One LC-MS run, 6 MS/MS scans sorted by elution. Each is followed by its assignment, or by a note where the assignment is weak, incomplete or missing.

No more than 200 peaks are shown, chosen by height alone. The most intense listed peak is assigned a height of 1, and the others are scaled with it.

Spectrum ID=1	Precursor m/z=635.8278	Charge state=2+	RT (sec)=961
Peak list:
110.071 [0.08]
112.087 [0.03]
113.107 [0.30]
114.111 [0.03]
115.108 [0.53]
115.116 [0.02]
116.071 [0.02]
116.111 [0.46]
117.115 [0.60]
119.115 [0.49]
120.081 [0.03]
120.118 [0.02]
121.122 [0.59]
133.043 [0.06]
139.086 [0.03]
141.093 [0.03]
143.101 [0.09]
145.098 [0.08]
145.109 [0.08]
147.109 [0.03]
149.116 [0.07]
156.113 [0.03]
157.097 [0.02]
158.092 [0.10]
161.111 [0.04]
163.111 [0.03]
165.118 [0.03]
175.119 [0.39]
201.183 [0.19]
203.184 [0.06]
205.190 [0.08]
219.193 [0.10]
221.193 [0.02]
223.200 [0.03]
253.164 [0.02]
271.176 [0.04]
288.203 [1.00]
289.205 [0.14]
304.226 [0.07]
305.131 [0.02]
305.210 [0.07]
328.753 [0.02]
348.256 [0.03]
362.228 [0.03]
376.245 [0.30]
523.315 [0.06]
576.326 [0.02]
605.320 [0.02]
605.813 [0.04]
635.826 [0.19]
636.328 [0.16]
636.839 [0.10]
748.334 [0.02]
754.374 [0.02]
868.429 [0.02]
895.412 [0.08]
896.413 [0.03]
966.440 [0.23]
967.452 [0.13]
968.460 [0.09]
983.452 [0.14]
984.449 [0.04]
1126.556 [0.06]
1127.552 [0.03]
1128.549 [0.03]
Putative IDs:
1. [iTRAQ8plex]-AFC[Carbamidomethyl]AGGDIR - firm, 98%
Backbone bonds with an ion: 6 of 8
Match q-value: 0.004
Explained peaks: immonium R-NH3 at 112.087 | reporter at 113.107 | reporter at 114.111 | reporter at 115.108 | reporter at 115.116 | reporter at 116.111 | reporter at 117.115 | reporter at 119.115 | reporter at 120.118 | reporter at 121.122 | immonium C(cam) at 133.043 | y1-NH3 at 158.092 | y1 at 175.119 | y2-NH3 at 271.176 | y2 at 288.203 | y2 13C at 289.205 | tag ion at 305.210 | a1 at 348.256 | b1 at 376.245 | b2 at 523.315 | precursor++ at 635.826 | precursor++ 13C at 636.328 | y7 at 748.334 | b4 at 754.374 | b6 at 868.429 | y8 at 895.412 | y8 13C at 896.413 | b7 at 983.452 | b7 13C at 984.449

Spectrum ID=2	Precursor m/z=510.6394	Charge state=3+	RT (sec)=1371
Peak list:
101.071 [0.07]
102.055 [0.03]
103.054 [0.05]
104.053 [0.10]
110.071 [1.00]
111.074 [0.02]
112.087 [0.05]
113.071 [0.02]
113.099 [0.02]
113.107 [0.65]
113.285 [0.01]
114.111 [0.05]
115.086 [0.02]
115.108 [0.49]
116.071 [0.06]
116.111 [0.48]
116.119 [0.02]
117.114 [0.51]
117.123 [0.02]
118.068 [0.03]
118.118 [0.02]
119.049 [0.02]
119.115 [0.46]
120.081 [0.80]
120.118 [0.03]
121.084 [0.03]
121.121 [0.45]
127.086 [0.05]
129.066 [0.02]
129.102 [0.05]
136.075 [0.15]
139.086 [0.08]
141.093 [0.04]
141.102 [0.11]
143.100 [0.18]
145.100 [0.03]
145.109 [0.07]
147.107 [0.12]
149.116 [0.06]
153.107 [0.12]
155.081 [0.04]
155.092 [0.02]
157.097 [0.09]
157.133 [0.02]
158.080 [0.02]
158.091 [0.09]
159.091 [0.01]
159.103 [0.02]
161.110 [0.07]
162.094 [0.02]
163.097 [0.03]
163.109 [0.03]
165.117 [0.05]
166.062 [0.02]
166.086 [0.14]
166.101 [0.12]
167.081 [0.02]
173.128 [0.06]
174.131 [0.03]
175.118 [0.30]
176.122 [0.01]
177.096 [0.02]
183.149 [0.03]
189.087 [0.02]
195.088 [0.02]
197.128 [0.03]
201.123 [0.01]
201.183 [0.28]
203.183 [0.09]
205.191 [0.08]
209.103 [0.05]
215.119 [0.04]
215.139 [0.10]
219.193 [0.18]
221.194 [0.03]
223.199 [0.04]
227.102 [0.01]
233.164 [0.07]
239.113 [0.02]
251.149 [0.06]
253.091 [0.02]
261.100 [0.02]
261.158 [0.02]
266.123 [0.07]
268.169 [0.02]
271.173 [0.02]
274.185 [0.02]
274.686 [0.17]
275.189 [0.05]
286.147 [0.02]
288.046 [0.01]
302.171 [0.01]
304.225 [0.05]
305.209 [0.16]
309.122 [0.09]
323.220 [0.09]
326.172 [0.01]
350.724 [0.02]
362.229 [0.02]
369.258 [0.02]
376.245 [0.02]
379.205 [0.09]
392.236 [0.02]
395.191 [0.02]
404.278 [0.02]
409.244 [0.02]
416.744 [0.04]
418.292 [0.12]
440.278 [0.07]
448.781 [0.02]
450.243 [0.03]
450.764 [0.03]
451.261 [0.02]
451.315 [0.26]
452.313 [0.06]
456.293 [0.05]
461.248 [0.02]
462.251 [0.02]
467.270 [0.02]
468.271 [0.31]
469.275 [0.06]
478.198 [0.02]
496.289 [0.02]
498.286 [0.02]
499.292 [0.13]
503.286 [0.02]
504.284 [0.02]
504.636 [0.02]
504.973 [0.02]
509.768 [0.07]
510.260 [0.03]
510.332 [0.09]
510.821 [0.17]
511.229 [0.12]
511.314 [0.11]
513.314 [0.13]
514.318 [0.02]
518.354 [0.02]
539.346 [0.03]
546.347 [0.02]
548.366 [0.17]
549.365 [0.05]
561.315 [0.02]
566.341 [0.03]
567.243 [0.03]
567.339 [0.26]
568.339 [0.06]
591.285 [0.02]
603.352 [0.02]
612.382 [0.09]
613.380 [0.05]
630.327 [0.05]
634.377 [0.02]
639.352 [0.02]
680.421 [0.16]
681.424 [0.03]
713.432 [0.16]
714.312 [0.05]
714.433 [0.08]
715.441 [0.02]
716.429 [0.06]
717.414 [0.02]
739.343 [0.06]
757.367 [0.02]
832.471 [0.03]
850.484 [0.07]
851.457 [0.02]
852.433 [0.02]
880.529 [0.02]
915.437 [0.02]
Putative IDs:
1. [iTRAQ8plex]-YVIHTVGPIAR - firm, 99%
Backbone bonds with an ion: 8 of 10
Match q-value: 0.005
Explained peaks: immonium H at 110.071 | immonium H 13C at 111.074 | immonium R-NH3 at 112.087 | reporter at 113.107 | reporter at 114.111 | reporter at 115.108 | reporter at 116.111 | reporter at 116.119 | reporter at 117.114 | reporter at 117.123 | reporter at 118.118 | reporter at 119.115 | reporter at 120.118 | reporter at 121.121 | immonium Y at 136.075 | y1-NH3 at 158.091 | y1 at 175.118 | y1 13C at 176.122 | tag ion at 305.209 | b4++ at 409.244 | y8-H2O++ at 416.744 | a1 at 440.278 | b5-H2O++ at 450.764 | int VIHT at 451.261 | y4 at 456.293 | b1 at 468.271 | b1 13C at 469.275 | y5-NH3 at 496.289 | precursor-H2O+++ at 504.636 | precursor-NH3+++ at 504.973 | y5 at 513.314 | y5 13C at 514.318 | a2 at 539.346 | b2 at 567.339 | b2 13C at 568.339 | y6 at 612.382 | y6 13C at 613.380 | b3 at 680.421 | b3 13C at 681.424 | y7 at 713.432 | y7 13C at 714.433 | y7 13C2 at 715.441 | y8-H2O at 832.471 | y8 at 850.484

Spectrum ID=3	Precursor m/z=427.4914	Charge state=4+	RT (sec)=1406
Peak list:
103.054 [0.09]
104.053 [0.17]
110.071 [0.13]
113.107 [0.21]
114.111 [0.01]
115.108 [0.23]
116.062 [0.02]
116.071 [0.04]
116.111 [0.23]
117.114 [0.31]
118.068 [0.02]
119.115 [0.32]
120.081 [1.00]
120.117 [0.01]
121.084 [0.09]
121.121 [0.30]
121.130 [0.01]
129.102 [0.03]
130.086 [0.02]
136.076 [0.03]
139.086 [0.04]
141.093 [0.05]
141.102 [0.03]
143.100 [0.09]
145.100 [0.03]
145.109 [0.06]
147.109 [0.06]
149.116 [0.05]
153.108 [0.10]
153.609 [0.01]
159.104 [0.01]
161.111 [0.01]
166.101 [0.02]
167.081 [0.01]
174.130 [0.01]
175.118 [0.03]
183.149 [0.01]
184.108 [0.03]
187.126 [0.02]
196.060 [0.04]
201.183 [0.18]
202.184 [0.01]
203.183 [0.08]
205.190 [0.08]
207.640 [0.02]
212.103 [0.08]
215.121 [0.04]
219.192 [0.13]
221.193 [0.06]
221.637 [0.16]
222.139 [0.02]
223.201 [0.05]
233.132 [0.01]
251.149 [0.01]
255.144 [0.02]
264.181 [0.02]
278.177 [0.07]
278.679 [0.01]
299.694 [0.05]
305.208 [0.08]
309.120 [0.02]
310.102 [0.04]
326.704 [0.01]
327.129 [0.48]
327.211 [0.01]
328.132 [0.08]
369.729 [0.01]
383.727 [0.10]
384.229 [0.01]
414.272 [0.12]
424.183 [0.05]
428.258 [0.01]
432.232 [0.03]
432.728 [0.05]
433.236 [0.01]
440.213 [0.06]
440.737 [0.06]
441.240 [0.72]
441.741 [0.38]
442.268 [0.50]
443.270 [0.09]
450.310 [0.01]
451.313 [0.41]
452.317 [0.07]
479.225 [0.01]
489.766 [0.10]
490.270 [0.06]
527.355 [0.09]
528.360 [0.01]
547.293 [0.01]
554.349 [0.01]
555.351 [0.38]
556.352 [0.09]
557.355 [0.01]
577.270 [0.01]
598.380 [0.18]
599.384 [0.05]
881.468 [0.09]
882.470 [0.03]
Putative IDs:
1. [iTRAQ8plex]-HLPNDPMFK[iTRAQ8plex] - firm, 99%
Backbone bonds with an ion: 8 of 8
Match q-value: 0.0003
Protein: Citrate synthase (CS, I3RLL2)
Location: 278-286
Explained peaks: immonium M at 104.053 | immonium H at 110.071 | reporter at 113.107 | reporter at 114.111 | reporter at 115.108 | reporter at 116.111 | reporter at 117.114 | reporter at 119.115 | reporter at 120.117 | reporter at 121.121 | int PN-CO at 184.108 | int PN at 212.103 | b1++ at 221.637 | b1++ 13C at 222.139 | b2++ at 278.177 | b2++ 13C at 278.679 | y2++ at 299.694 | tag ion at 305.208 | b3++ at 326.704 | int PND at 327.129 | int PND 13C at 328.132 | b4++ at 383.727 | b4++ 13C at 384.229 | a1 at 414.272 | b5-H2O++ at 432.232 | b5-NH3++ at 432.728 | int LPND at 440.213 | b5++ at 441.240 | b5++ 13C at 441.741 | b1 at 442.268 | b1 13C at 443.270 | y1 at 451.313 | y1 13C at 452.317 | b6++ at 489.766 | b6++ 13C at 490.270 | a2 at 527.355 | a2 13C at 528.360 | b2 at 555.351 | b2 13C at 556.352 | b2 13C2 at 557.355 | y2 at 598.380 | y2 13C at 599.384 | b5 at 881.468 | b5 13C at 882.470

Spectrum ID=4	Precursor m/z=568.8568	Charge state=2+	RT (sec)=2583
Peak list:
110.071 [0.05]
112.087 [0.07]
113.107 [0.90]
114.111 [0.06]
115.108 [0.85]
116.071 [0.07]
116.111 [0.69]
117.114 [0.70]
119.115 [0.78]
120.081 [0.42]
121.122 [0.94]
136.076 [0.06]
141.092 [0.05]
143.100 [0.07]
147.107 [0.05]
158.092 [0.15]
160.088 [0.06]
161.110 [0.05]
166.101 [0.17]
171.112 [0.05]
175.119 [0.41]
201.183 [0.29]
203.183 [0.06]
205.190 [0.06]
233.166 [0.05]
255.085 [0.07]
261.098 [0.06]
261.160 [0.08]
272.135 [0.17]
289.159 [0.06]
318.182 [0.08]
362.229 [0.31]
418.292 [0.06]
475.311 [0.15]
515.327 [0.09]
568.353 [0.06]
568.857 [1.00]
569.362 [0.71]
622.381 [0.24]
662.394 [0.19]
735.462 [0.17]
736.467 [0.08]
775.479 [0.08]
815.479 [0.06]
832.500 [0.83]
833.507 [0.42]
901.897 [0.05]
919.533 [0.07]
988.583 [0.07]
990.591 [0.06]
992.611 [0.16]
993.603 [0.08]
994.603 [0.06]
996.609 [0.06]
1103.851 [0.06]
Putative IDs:
1. [iTRAQ8plex]-GIFLLNR - tentative, 50%
2. [iTRAQ8plex]-GIFILNR - tentative, 50%
Explained peaks (first sequence): immonium R-NH3 at 112.087 | reporter at 113.107 | reporter at 114.111 | reporter at 115.108 | reporter at 116.111 | reporter at 117.114 | reporter at 119.115 | reporter at 121.122 | y1-NH3 at 158.092 | y1 at 175.119 | y2-NH3 at 272.135 | y2 at 289.159 | b1 at 362.229 | b2 at 475.311 | y4 at 515.327 | precursor++ at 568.857 | precursor++ 13C at 569.362 | b3 at 622.381 | y5 at 662.394 | b4 at 735.462 | b4 13C at 736.467 | y6 at 775.479

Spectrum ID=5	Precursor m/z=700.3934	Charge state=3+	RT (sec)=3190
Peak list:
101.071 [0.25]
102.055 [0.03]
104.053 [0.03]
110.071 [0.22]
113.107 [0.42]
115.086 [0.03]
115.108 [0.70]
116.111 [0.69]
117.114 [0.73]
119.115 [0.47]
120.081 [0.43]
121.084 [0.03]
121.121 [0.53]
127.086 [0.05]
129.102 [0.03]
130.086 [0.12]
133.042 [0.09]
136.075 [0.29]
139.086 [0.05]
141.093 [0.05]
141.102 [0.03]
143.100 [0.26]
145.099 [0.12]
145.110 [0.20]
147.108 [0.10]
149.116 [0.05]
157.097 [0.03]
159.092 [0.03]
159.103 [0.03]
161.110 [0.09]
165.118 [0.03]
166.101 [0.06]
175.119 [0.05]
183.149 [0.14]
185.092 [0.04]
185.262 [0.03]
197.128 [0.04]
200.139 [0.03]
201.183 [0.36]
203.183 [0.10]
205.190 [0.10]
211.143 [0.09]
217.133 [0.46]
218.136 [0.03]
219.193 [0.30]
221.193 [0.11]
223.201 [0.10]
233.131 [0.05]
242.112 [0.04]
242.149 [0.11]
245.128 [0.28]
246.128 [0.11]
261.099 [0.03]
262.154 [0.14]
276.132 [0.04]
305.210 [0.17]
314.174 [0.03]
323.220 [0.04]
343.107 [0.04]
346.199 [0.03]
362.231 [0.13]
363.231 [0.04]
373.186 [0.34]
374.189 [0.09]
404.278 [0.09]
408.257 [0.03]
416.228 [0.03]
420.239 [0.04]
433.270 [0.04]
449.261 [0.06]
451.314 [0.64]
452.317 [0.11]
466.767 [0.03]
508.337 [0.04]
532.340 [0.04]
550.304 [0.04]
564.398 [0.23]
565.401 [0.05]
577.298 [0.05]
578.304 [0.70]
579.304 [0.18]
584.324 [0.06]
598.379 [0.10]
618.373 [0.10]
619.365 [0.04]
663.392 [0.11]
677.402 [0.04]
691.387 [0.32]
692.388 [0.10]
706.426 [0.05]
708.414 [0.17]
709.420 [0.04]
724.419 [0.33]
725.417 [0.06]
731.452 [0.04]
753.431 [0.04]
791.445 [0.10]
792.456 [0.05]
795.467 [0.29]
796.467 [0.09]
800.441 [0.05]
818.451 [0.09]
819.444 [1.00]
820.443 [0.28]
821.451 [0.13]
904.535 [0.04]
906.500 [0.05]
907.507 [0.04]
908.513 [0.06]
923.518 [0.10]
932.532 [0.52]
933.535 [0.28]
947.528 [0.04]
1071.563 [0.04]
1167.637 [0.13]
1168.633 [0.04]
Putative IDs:
1. [iTRAQ8plex]-GSELQLPFQAC[Carbamidomethyl]LK[iTRAQ8plex] - firm, 99%
Backbone bonds with an ion: 11 of 12
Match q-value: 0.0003
Explained peaks: immonium Q at 101.071 | immonium E at 102.055 | reporter at 113.107 | reporter at 115.108 | reporter at 116.111 | reporter at 117.114 | reporter at 119.115 | reporter at 121.121 | immonium C(cam) at 133.042 | tag ion at 305.210 | b1 at 362.231 | b1 13C at 363.231 | int PFQ at 373.186 | int PFQ 13C at 374.189 | b2 at 449.261 | y1 at 451.314 | y1 13C at 452.317 | a3 at 550.304 | y2 at 564.398 | y2 13C at 565.401 | b3 at 578.304 | b3 13C at 579.304 | y7++ at 584.324 | a4 at 663.392 | b4 at 691.387 | b4 13C at 692.388 | y3 at 724.419 | y3 13C at 725.417 | a5 at 791.445 | y4 at 795.467 | y4 13C at 796.467 | b5 at 819.444 | b5 13C at 820.443 | b5 13C2 at 821.451 | a6 at 904.535 | y5-NH3 at 906.500 | y5-NH3 13C at 907.507 | y5 at 923.518 | b6 at 932.532 | b6 13C at 933.535 | y7 at 1167.637 | y7 13C at 1168.633

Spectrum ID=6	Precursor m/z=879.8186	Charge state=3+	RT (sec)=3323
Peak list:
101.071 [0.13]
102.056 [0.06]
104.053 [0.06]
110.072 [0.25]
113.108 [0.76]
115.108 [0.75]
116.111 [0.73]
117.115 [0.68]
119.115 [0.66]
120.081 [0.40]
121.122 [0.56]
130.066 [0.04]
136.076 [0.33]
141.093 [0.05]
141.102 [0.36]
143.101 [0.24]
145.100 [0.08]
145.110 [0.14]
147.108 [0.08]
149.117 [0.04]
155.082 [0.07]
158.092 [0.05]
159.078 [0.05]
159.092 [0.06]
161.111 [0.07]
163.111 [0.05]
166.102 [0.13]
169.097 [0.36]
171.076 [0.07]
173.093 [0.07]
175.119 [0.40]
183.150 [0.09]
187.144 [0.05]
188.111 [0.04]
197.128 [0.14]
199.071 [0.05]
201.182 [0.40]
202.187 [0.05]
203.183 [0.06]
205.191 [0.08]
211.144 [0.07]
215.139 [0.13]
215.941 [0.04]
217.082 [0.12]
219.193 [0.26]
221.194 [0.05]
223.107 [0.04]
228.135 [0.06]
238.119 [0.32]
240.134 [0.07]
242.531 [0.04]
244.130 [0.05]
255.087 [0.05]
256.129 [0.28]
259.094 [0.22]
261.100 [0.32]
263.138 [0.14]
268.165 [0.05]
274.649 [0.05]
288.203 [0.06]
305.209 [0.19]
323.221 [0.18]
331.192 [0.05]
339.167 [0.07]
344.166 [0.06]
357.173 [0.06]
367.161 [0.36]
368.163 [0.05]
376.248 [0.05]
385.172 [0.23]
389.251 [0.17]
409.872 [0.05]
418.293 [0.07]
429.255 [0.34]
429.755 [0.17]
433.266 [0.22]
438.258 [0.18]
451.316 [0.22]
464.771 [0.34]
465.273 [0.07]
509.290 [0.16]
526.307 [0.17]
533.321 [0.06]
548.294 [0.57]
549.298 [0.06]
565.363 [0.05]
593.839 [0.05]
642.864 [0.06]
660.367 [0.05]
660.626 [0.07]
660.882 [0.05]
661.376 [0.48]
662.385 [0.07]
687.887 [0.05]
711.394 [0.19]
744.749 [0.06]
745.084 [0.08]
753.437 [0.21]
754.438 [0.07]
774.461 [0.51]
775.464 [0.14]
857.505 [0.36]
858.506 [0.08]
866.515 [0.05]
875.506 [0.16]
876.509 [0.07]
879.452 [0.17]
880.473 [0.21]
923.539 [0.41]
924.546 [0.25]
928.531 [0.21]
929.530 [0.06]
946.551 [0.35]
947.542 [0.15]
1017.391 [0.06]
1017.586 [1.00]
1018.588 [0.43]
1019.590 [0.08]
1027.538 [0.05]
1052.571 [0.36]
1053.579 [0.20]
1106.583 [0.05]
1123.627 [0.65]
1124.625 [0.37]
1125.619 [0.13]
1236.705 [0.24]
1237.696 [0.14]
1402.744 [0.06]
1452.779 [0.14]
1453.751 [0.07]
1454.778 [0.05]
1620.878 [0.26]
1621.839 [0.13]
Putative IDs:
1. [iTRAQ8plex]-QDLLTAAPASEIAEGLNLHTIR - firm, 99%
Backbone bonds with an ion: 18 of 21
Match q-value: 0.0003
Explained peaks: immonium Q at 101.071 | immonium E at 102.056 | immonium H at 110.072 | reporter at 113.108 | reporter at 115.108 | reporter at 116.111 | reporter at 117.115 | reporter at 119.115 | reporter at 121.122 | int AP-CO at 141.102 | int TA-H2O at 155.082 | y1-NH3 at 158.092 | int AS at 159.078 | int AP at 169.097 | int TA at 173.093 | y1 at 175.119 | int LT-CO at 187.144 | int LT-H2O at 197.128 | int SE-H2O at 199.071 | int LT at 215.139 | int SE at 217.082 | int LN at 228.135 | int PAS-H2O at 238.119 | int AAP at 240.134 | int TAA at 244.130 | int PAS at 256.129 | y2 at 288.203 | tag ion at 305.209 | int PASE at 385.172 | y3 at 389.251 | b1 at 433.266 | y4-NH3 at 509.290 | y4 at 526.307 | b2 at 548.294 | b2 13C at 549.298 | b3 at 661.376 | b3 13C at 662.385 | y6 at 753.437 | y6 13C at 754.438 | b4 at 774.461 | b4 13C at 775.464 | b5-H2O at 857.505 | b5-H2O 13C at 858.506 | y7 at 866.515 | b5 at 875.506 | b5 13C at 876.509 | y8 at 923.539 | y8 13C at 924.546 | b6-H2O at 928.531 | b6-H2O 13C at 929.530 | b6 at 946.551 | b7 at 1017.586 | b7 13C at 1018.588 | b7 13C2 at 1019.590 | y9 at 1052.571 | y9 13C at 1053.579 | y10-NH3 at 1106.583 | y10 at 1123.627 | y10 13C at 1124.625 | y10 13C2 at 1125.619 | y11 at 1236.705 | y13 at 1452.779 | y15 at 1620.878

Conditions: Proteins were subjected to digestion with trypsin. Source instrument: Q Exactive.